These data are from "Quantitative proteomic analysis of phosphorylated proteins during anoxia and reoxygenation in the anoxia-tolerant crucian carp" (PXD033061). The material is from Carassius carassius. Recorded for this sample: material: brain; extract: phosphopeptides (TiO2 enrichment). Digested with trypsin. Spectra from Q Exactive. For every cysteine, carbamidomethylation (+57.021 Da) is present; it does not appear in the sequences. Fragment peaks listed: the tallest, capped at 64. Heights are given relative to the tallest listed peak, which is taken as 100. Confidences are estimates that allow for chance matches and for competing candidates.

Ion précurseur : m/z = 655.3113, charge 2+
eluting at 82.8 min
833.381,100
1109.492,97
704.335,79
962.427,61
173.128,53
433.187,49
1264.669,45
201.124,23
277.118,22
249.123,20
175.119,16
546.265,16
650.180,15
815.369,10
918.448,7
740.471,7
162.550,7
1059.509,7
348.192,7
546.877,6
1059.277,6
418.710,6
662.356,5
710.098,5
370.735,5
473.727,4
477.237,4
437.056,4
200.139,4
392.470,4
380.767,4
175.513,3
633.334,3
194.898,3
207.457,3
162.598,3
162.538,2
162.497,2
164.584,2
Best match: unidentified
Neutral mass: 1308.608 Da